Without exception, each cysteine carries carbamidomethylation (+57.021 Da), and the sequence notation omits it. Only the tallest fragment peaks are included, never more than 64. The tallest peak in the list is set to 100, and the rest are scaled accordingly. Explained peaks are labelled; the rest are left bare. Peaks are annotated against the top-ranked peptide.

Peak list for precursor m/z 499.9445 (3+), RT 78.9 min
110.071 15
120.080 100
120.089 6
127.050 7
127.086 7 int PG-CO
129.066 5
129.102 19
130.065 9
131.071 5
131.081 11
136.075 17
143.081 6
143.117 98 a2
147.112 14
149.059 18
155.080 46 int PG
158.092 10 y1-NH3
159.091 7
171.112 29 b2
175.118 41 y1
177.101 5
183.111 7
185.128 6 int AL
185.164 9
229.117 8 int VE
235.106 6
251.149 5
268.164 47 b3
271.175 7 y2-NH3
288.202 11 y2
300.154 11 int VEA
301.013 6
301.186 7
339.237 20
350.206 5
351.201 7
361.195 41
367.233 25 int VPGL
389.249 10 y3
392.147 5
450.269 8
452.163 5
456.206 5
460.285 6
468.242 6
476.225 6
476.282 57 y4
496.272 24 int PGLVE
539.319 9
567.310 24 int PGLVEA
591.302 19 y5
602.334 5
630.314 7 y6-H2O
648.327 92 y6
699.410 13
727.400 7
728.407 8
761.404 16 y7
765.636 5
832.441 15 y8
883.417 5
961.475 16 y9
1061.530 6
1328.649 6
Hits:
* AVPGLVEALGDSTLR (0.99)
PTMs: none
Formula: C65H112N18O22
Theoretical neutral mass: 1496.8199 Da
Share of listed intensity explained: 57%
Backbone bonds with an ion: 11 of 14
Protein: HEAT repeat domain-containing protein (NITMOv2_4496, A0A0K2GIV2)
Residues: 131-145
Taxon: Nitrospira moscoviensis
Stretches of unproven order: A1-V2, G4-V6

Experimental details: Species: Nitrospira moscoviensis. Recorded for this sample: run type: fraction series; strain: M-1; genome: NZ_CP011801.1; material: cells; medium: NOB mineral salts medium with nitrite; setting: membrane bioreactor, steady state; extract: soluble protein fraction, high pH reversed-phase fractionated; fraction: high pH fraction 6. The digesting enzyme was trypsin. Source instrument: Q Exactive.